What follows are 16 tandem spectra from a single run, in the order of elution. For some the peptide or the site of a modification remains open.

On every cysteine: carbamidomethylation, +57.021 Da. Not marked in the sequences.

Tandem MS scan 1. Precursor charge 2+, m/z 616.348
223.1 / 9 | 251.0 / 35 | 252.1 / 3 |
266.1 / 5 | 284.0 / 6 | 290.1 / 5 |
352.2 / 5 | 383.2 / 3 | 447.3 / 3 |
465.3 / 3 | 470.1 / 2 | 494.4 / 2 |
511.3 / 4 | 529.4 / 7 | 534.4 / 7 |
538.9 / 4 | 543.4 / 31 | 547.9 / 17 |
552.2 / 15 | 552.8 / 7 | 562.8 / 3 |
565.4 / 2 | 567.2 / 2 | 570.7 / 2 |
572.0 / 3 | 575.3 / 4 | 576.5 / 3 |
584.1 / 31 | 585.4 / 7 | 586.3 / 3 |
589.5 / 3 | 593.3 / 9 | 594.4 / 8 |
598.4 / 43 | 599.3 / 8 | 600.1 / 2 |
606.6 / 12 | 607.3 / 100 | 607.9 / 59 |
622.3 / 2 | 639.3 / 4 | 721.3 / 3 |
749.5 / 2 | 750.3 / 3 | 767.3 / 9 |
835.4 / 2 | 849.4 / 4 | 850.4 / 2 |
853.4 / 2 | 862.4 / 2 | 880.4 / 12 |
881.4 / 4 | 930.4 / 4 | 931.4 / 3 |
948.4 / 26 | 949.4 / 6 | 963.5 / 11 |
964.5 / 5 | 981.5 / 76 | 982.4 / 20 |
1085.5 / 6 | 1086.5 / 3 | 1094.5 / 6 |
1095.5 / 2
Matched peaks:
| m/z | ion |
|---|---|
| 223.1 | a2 |
| 251.0 | b2 |
| 266.1 | y2-H2O |
| 284.0 | y2 |
| 352.2 | b3 |
| 383.2 | y3 |
| 447.3 | b4-H2O |
| 465.3 | b4 |
| 511.3 | y4 |
| 543.4 | b9++ |
| 547.9 | y9++ |
| 575.3 | b5-H2O |
| 593.3 | b5 |
| 607.3 | precursor-H2O++ |
| 622.3 | y5-NH3 |
| 639.3 | y5 |
| 721.3 | b6 |
| 750.3 | y6-NH3 |
| 767.3 | y6 |
| 849.4 | b7 |
| 850.4 | b7 isotope |
| 862.4 | y7-H2O |
| 880.4 | y7 |
| 881.4 | y7 isotope |
| 930.4 | b8-H2O |
| 948.4 | b8 |
| 949.4 | b8 isotope |
| 963.5 | y8-H2O |
| 964.5 | y8-H2O isotope |
| 981.5 | y8 |
| 982.4 | y8 isotope |
| 1085.5 | b9 |
| 1086.5 | b9 isotope |
| 1094.5 | y9 |
| 1095.5 | y9 isotope |
Candidate peptides:
1. HLTLQQQVHK, 99%

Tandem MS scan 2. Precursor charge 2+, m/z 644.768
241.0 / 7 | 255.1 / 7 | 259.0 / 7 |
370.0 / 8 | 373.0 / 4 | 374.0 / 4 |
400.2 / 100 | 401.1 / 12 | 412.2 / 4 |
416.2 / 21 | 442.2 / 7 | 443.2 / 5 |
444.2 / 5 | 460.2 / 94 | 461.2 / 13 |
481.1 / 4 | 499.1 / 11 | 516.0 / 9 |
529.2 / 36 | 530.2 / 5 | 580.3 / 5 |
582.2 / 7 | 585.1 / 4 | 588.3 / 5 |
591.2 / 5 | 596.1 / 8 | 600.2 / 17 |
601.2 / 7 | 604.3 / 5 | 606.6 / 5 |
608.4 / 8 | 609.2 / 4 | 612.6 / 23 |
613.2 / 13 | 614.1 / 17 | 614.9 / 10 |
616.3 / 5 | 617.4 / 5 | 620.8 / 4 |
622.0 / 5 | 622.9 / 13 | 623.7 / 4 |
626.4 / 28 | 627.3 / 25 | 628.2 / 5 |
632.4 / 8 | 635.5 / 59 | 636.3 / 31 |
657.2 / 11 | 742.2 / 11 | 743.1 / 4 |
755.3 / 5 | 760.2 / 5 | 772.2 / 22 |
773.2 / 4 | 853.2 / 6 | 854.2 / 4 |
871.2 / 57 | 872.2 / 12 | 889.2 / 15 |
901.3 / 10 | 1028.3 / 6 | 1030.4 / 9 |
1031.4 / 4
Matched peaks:
| m/z | ion |
|---|---|
| 241.0 | b2-H2O |
| 259.0 | b2 |
| 370.0 | b3-H2O |
| 400.2 | y3 |
| 401.1 | y3 isotope |
| 499.1 | b4-H2O |
| 516.0 | y8++ |
| 529.2 | y4 |
| 530.2 | y4 isotope |
| 580.3 | y9++ |
| 614.1 | b5-H2O |
| 635.5 | precursor-H2O++ |
| 657.2 | y5 |
| 742.2 | b6-H2O |
| 755.3 | y6-NH3 |
| 760.2 | b6 |
| 772.2 | y6 |
| 773.2 | y6 isotope |
| 871.2 | b7-H2O |
| 889.2 | b7 |
| 901.3 | y7 |
| 1030.4 | y8 |
| 1031.4 | y8 isotope |
Candidate peptides:
1. EEEEDQEPQR, 99%

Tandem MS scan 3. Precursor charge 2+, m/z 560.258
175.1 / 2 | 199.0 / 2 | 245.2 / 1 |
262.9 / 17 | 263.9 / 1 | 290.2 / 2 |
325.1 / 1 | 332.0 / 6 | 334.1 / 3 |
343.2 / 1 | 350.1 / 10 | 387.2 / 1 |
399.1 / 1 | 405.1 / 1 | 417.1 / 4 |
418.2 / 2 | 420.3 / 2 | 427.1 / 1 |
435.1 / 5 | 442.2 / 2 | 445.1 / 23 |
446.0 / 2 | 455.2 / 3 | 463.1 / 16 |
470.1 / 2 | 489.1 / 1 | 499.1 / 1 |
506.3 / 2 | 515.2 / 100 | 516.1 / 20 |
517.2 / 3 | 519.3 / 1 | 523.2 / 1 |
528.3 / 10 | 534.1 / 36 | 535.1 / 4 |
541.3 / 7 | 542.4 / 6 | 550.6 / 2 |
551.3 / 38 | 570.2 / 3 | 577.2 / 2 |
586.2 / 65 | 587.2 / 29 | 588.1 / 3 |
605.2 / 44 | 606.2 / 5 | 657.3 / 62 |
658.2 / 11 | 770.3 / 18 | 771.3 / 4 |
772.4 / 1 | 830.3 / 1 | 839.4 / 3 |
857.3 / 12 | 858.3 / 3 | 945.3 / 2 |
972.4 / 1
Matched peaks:
| m/z | ion |
|---|---|
| 175.1 | y1 |
| 262.9 | b2 |
| 290.2 | y2 |
| 332.0 | b3-H2O |
| 350.1 | b3 |
| 435.1 | a4 |
| 445.1 | b4-H2O |
| 446.0 | b4-H2O isotope |
| 463.1 | b4 |
| 515.2 | y4 |
| 534.1 | b5 |
| 535.1 | b5 isotope |
| 551.3 | precursor-H2O++ |
| 577.2 | a6 |
| 586.2 | y5 |
| 605.2 | b6 |
| 606.2 | b6 isotope |
| 657.3 | y6 |
| 658.2 | y6 isotope |
| 770.3 | y7 |
| 771.3 | y7 isotope |
| 830.3 | b8 |
| 839.4 | y8-H2O |
| 857.3 | y8 |
| 858.3 | y8 isotope |
| 945.3 | b9 |
Candidate peptides:
1. M[Oxidation]DSLAAPQDR, 99%

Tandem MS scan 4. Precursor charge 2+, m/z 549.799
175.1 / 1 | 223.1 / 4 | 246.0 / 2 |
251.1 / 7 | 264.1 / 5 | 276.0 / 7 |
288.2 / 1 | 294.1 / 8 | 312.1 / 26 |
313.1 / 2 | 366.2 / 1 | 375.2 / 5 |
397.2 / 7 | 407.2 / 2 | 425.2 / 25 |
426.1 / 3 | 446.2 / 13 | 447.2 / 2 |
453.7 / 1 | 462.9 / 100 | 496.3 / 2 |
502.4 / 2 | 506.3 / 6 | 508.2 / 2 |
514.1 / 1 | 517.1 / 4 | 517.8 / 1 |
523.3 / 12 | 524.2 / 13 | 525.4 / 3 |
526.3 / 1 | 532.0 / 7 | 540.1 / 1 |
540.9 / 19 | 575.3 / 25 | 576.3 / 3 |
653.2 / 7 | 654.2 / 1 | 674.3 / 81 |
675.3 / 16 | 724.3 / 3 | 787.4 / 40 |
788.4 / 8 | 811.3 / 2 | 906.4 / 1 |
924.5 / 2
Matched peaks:
| m/z | ion |
|---|---|
| 288.2 | y2 |
| 294.1 | b3-H2O |
| 312.1 | b3 |
| 375.2 | y3 |
| 397.2 | a4 |
| 425.2 | b4 |
| 426.1 | b4 isotope |
| 446.2 | y4 |
| 447.2 | y4 isotope |
| 462.9 | y8++ or b9++ |
| 496.3 | a5 |
| 524.2 | b5 |
| 525.4 | b5 isotope |
| 540.9 | precursor-H2O++ |
| 575.3 | y5 |
| 576.3 | y5 isotope |
| 653.2 | b6 |
| 654.2 | b6 isotope |
| 674.3 | y6 |
| 675.3 | y6 isotope |
| 724.3 | b7 |
| 787.4 | y7 |
| 788.4 | y7 isotope |
Candidate peptides:
1. SSHIVEASIR, 99%

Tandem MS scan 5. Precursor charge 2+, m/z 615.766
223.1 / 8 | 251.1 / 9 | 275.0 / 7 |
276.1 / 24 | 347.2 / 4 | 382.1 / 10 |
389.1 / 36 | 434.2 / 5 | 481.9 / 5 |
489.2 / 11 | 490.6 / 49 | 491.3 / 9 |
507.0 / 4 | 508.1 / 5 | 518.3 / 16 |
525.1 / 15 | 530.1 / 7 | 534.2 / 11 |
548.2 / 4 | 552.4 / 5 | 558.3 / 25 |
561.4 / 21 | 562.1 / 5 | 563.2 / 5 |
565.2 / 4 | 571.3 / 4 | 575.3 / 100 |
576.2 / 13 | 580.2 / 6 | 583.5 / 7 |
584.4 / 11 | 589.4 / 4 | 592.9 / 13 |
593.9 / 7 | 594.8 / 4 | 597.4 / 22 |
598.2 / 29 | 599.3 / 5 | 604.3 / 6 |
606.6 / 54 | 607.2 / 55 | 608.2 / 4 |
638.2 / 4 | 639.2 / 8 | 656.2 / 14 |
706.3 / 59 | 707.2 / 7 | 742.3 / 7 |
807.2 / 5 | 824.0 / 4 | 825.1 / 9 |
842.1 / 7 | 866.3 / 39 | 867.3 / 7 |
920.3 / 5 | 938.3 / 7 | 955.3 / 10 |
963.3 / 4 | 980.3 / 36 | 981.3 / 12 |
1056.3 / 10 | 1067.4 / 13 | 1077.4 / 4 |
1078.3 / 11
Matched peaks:
| m/z | ion |
|---|---|
| 223.1 | a2 |
| 251.1 | b2 |
| 276.1 | y2 |
| 347.2 | b3-H2O |
| 389.1 | y3 |
| 490.6 | y8++ |
| 507.0 | b4-H2O |
| 508.1 | b4-NH3 |
| 518.3 | y4 |
| 525.1 | b4 |
| 534.2 | y9++ |
| 558.3 | y5-NH3 |
| 575.3 | y5 |
| 576.2 | y5 isotope |
| 606.6 | precursor-H2O++ |
| 638.2 | b5-H2O |
| 639.2 | b5-NH3 |
| 656.2 | b5 |
| 706.3 | y6 |
| 707.2 | y6 isotope |
| 825.1 | b7-NH3 |
| 842.1 | b7 |
| 866.3 | y7 |
| 867.3 | y7 isotope |
| 938.3 | b8-NH3 |
| 955.3 | b8 |
| 963.3 | y8-NH3 |
| 980.3 | y8 |
| 981.3 | y8 isotope |
| 1056.3 | b9 |
| 1067.4 | y9 |
Candidate peptides:
1. YSNCMGEITR, 99%

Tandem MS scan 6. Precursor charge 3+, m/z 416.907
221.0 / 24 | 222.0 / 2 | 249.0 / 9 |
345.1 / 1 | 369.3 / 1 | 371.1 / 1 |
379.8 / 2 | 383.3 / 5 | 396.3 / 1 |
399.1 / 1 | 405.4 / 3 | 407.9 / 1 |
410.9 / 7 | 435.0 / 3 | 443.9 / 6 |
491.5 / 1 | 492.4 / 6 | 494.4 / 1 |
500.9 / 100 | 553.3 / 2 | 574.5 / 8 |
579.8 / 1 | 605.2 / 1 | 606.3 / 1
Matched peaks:
| m/z | ion |
|---|---|
| 221.0 | a2 |
| 249.0 | b2 |
| 379.8 | y6++ |
| 383.3 | y9+++ |
| 410.9 | precursor-H2O+++ |
| 435.0 | y7-H2O++ |
| 443.9 | y7++ |
| 500.9 | y8++ |
| 574.5 | y9++ |
Candidate peptides:
1. TFNQQLTLKR, 90%

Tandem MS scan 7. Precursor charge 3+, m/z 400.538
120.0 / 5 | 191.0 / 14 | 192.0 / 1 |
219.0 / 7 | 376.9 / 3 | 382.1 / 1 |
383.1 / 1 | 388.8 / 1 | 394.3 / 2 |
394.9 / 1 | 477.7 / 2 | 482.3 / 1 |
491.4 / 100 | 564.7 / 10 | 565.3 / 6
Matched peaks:
| m/z | ion |
|---|---|
| 120.0 | immonium F |
| 191.0 | a2 |
| 219.0 | b2 |
| 376.9 | y9+++ |
| 491.4 | y8++ |
| 564.7 | y9++ |
Candidate peptides:
1. AFGRFSCLNK, 60%
2. something unlisted, 40%

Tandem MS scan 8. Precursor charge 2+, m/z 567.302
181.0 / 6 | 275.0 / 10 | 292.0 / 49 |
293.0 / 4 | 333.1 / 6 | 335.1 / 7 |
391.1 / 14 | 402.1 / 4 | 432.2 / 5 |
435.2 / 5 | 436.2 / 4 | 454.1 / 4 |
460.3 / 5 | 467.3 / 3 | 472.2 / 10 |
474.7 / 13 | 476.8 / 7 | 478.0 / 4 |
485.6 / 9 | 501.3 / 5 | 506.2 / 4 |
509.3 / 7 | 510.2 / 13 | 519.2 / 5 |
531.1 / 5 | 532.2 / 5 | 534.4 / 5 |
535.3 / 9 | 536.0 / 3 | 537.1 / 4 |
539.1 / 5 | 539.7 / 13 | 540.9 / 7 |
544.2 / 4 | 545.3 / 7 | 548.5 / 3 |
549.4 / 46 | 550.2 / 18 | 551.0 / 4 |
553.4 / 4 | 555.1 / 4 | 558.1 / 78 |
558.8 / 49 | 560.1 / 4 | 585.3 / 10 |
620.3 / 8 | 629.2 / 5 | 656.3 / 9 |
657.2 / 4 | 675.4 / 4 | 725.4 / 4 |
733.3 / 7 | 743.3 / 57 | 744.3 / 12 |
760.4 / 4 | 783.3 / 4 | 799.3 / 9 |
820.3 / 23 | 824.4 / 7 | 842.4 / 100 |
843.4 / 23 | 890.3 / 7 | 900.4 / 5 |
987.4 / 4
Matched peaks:
| m/z | ion |
|---|---|
| 275.0 | b2-NH3 |
| 292.0 | b2 |
| 335.1 | y3 |
| 391.1 | b3 |
| 454.1 | y4-H2O |
| 472.2 | y4 |
| 531.1 | b5-H2O |
| 558.1 | precursor-H2O++ |
| 585.3 | y5 |
| 656.3 | y6 |
| 657.2 | y6 isotope |
| 743.3 | y7 |
| 744.3 | y7 isotope |
| 799.3 | b7 |
| 824.4 | y8-H2O |
| 842.4 | y8 |
| 843.4 | y8 isotope |
| 900.4 | b8 |
| 987.4 | b9 |
Candidate peptides:
1. YQVSALHTSK, 99%

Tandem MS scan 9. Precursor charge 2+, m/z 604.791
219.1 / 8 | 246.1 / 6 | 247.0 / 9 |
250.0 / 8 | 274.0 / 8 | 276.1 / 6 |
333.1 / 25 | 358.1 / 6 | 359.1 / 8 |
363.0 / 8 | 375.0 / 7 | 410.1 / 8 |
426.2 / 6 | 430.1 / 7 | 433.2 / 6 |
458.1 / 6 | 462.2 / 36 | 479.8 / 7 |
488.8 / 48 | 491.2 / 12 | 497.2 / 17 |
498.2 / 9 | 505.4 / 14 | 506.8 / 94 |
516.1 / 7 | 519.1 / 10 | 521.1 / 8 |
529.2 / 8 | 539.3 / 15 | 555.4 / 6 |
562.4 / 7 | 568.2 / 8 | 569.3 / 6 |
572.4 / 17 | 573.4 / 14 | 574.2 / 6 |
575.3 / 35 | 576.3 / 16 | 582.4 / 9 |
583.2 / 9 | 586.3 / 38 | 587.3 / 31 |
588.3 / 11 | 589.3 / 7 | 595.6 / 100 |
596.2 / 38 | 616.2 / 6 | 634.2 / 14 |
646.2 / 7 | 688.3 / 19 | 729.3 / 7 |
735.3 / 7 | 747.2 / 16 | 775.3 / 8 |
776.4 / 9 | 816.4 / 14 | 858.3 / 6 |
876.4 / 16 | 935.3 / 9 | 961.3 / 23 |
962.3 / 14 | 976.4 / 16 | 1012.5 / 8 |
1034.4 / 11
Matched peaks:
| m/z | ion |
|---|---|
| 246.1 | y2 |
| 333.1 | y3 |
| 375.0 | b4 |
| 458.1 | b5-H2O |
| 462.2 | y4 |
| 595.6 | precursor-H2O++ |
| 646.2 | y6 |
| 729.3 | b8-H2O |
| 747.2 | b8 |
| 816.4 | y8-H2O |
| 858.3 | b9-H2O |
| 876.4 | b9 |
| 1034.4 | b11 or y10 |
Candidate peptides:
1. SSLSTSSPESAR, 70%
2. something unlisted, 30%

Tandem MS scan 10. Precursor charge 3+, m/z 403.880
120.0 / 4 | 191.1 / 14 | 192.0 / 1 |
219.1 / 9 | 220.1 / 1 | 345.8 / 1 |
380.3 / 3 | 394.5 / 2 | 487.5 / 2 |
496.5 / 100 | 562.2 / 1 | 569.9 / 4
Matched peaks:
| m/z | ion |
|---|---|
| 120.0 | immonium F |
| 191.1 | a2 |
| 219.1 | b2 |
| 380.3 | y9+++ |
| 487.5 | y8-H2O++ |
| 496.5 | y8++ |
| 569.9 | y9++ |
Candidate peptides:
1. AFWDKSNLTK, 90%

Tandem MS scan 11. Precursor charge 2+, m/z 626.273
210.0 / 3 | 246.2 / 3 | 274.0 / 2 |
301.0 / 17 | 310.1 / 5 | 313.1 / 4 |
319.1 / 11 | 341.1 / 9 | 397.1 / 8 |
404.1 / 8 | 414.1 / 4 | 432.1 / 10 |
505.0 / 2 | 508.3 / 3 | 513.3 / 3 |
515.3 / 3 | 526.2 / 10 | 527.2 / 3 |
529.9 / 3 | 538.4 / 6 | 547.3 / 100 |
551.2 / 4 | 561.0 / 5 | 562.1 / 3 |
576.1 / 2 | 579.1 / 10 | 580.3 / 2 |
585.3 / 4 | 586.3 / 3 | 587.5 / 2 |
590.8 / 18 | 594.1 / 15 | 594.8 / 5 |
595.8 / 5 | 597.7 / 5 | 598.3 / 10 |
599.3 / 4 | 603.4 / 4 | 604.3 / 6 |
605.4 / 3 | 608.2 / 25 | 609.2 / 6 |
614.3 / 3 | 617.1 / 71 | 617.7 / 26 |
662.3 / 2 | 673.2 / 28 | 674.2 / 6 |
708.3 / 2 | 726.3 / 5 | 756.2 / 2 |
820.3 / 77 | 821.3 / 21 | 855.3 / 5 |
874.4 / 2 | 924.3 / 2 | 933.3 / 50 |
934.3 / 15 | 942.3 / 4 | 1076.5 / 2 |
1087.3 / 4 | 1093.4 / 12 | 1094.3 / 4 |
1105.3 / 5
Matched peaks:
| m/z | ion |
|---|---|
| 301.0 | b3-H2O |
| 310.1 | y2 |
| 319.1 | b3 |
| 397.1 | y3 |
| 404.1 | a4 |
| 414.1 | b4-H2O |
| 432.1 | b4 |
| 508.3 | y4-H2O |
| 526.2 | y4 |
| 527.2 | y4 isotope |
| 547.3 | y8++ |
| 551.2 | a5 |
| 579.1 | b5 |
| 590.8 | y9++ |
| 617.1 | precursor-H2O++ |
| 673.2 | y5 |
| 674.2 | y5 isotope |
| 708.3 | b6-H2O |
| 726.3 | b6 |
| 820.3 | y6 |
| 821.3 | y6 isotope |
| 855.3 | b7 |
| 924.3 | b8-H2O |
| 933.3 | y7 |
| 934.3 | y7 isotope |
| 942.3 | b8 |
| 1087.3 | b9-H2O |
| 1093.4 | y8 |
| 1094.3 | y8 isotope |
| 1105.3 | b9 |
Candidate peptides:
1. ASCLFM[Oxidation]ESYK, 99%

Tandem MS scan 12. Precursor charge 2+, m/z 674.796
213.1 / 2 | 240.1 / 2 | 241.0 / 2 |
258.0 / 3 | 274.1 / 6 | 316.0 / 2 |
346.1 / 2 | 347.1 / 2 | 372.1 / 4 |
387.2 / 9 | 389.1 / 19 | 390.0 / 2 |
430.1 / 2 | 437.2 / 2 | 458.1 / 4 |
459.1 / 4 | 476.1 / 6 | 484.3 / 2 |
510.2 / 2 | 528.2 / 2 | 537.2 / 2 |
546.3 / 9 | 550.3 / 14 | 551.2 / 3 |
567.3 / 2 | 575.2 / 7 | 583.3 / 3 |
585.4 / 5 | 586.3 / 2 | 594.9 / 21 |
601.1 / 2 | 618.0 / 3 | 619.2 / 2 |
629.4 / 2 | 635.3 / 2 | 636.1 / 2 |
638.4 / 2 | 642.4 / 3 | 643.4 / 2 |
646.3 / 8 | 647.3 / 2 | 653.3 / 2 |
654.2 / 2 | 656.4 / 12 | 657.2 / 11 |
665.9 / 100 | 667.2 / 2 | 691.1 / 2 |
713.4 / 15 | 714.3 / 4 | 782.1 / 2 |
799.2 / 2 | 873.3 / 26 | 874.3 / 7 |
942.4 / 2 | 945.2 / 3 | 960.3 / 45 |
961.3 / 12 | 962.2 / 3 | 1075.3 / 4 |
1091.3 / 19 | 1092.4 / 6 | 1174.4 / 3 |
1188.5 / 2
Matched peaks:
| m/z | ion |
|---|---|
| 258.0 | b2 |
| 274.1 | y2 |
| 387.2 | y3 |
| 389.1 | b3 |
| 390.0 | b3 isotope |
| 458.1 | b4-H2O |
| 476.1 | b4 |
| 546.3 | y8++ |
| 550.3 | y4 |
| 551.2 | y4 isotope |
| 594.9 | y9++ |
| 618.0 | b5-H2O |
| 636.1 | b5 |
| 665.9 | precursor-H2O++ |
| 713.4 | y5 |
| 714.3 | y5 isotope |
| 782.1 | b6-NH3 |
| 799.2 | b6 |
| 873.3 | y6 |
| 874.3 | y6 isotope |
| 942.4 | y7-H2O |
| 945.2 | b7-NH3 |
| 960.3 | y7 |
| 961.3 | y7 isotope |
| 962.2 | b7 |
| 1075.3 | b8 |
| 1091.3 | y8 |
| 1092.4 | y8 isotope |
| 1174.4 | b9 |
Candidate peptides:
1. CPMSCYYIVR, 99%

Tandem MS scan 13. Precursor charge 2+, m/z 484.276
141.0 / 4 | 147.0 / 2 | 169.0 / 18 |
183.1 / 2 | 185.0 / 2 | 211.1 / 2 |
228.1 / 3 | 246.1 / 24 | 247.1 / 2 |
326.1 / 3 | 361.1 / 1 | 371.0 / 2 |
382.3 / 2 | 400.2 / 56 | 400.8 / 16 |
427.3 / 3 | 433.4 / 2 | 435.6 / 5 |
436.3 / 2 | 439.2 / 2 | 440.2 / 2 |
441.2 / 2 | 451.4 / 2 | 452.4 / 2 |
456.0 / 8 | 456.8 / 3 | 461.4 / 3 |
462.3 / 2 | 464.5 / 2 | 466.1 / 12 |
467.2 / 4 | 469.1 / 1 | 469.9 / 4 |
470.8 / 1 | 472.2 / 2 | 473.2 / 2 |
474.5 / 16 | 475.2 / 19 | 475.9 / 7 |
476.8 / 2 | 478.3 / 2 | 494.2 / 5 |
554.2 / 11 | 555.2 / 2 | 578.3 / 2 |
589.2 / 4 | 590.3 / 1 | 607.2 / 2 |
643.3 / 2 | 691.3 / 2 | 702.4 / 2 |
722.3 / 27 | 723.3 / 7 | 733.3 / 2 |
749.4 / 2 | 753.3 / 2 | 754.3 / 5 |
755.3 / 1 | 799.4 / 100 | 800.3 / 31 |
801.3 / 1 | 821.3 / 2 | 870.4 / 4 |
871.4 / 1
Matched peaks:
| m/z | ion |
|---|---|
| 141.0 | a2 |
| 169.0 | b2 |
| 400.2 | y7++ |
| 466.1 | a5 |
| 474.5 | y4 |
| 475.2 | precursor-H2O++ |
| 494.2 | b5 |
| 691.3 | b7-NH3 |
| 702.4 | y6 |
| 799.4 | y7 |
| 800.3 | y7 isotope |
Candidate peptides:
1. [Gln->pyro-Glu]-QGPLDLTLK, 99%

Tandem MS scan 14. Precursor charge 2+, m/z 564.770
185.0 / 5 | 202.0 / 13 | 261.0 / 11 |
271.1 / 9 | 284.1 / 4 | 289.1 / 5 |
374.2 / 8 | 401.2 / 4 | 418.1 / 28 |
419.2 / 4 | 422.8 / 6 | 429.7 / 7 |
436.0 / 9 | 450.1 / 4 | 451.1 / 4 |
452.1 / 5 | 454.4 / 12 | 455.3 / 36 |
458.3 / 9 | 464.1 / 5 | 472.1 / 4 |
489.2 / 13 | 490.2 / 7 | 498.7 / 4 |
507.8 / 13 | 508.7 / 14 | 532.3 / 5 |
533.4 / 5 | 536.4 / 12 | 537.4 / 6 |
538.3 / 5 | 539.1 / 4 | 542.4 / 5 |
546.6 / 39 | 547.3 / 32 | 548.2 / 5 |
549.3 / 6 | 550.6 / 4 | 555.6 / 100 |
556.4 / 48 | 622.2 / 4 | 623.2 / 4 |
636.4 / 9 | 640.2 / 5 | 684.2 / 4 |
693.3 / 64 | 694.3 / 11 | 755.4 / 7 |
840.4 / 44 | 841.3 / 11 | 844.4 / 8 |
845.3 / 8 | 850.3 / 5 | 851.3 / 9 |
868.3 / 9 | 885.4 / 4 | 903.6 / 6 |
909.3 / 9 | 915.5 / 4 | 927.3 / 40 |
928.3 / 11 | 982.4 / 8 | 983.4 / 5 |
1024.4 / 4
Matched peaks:
| m/z | ion |
|---|---|
| 185.0 | b2-NH3 |
| 202.0 | b2 |
| 261.0 | y2 or a3 |
| 271.1 | b3-H2O |
| 289.1 | b3 |
| 374.2 | y3 |
| 418.1 | b4-H2O |
| 436.0 | b4 |
| 455.3 | y8-H2O++ |
| 464.1 | y8++ |
| 472.1 | y4-NH3 |
| 489.2 | y4 |
| 507.8 | y9++ |
| 555.6 | precursor-H2O++ |
| 622.2 | b6-H2O |
| 636.4 | y5 |
| 640.2 | b6 |
| 693.3 | y6 |
| 694.3 | y6 isotope |
| 755.4 | b7 |
| 840.4 | y7 |
| 841.3 | y7 isotope |
| 850.3 | b8-H2O |
| 851.3 | b8-NH3 |
| 868.3 | b8 |
| 909.3 | y8-H2O |
| 927.3 | y8 |
| 928.3 | y8 isotope |
| 982.4 | b9 |
| 983.4 | b9 isotope |
Candidate peptides:
1. NSSFGFDINK, 99%

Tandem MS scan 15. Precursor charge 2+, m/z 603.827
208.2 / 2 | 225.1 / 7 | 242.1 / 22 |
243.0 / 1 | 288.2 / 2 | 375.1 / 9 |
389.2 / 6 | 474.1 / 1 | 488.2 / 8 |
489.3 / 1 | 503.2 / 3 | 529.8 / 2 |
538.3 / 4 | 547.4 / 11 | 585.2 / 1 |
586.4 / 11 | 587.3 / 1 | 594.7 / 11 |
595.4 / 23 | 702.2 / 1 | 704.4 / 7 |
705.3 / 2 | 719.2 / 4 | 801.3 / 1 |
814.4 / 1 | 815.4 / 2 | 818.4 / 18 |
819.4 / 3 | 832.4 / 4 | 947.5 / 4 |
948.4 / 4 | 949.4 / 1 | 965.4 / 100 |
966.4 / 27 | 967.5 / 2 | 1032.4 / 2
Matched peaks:
| m/z | ion |
|---|---|
| 225.1 | b2-NH3 |
| 242.1 | b2 |
| 288.2 | y2 |
| 375.1 | y3 |
| 389.2 | b3 |
| 488.2 | y4 |
| 489.3 | y4 isotope |
| 503.2 | b4 |
| 538.3 | y9-H2O++ |
| 547.4 | y9++ |
| 586.4 | y5-NH3 or b5-H2O |
| 594.7 | precursor-H2O++ |
| 702.2 | b6-NH3 |
| 704.4 | y6 |
| 705.3 | y6 isotope |
| 719.2 | b6 |
| 814.4 | b7-H2O |
| 815.4 | b7-NH3 |
| 818.4 | y7 |
| 819.4 | y7 isotope |
| 832.4 | b7 |
| 947.5 | y8-H2O |
| 948.4 | y8-NH3 |
| 949.4 | y8-NH3 isotope |
| 965.4 | y8 |
| 966.4 | y8 isotope |
| 1032.4 | b9 |
Candidate peptides:
1. IQFNTDLSLR, 99%

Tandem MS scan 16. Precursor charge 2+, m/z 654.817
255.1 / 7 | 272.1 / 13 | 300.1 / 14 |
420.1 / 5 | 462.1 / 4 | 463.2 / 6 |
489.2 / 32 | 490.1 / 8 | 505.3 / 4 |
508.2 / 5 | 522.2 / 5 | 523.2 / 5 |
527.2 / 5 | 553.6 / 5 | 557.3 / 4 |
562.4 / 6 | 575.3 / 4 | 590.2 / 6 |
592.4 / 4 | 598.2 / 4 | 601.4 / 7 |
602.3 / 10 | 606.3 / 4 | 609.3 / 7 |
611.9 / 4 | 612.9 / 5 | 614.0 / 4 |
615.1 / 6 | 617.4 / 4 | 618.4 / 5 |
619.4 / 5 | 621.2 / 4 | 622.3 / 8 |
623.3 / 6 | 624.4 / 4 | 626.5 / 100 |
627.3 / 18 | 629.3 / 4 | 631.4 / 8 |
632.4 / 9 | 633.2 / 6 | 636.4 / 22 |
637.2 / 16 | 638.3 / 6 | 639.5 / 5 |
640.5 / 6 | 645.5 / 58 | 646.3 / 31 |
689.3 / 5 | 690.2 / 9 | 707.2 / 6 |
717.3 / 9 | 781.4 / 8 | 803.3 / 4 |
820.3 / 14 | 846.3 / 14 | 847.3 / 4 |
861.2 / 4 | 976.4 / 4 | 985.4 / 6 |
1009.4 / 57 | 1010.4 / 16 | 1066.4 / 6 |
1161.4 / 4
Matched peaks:
| m/z | ion |
|---|---|
| 272.1 | a2 |
| 300.1 | b2 |
| 463.2 | b3 |
| 489.2 | y4 |
| 490.1 | y4 isotope |
| 505.3 | y8++ |
| 602.3 | y5 |
| 645.5 | precursor-H2O++ |
| 689.3 | b5-H2O |
| 690.2 | b5-NH3 |
| 707.2 | b5 |
| 717.3 | y6 |
| 820.3 | b6 |
| 846.3 | y7 |
| 847.3 | y7 isotope |
| 1009.4 | y8 |
| 1010.4 | y8 isotope |
Candidate peptides:
1. WLYEDIPNMK, 99%

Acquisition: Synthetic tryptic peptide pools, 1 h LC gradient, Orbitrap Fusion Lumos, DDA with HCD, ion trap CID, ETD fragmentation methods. Experimental condition: run type: standard; material: synthetic tryptic peptide pool. Dissociation method: CID. Expect fragment mass errors of up to 0.5 m/z. The sample consists of synthetic peptides.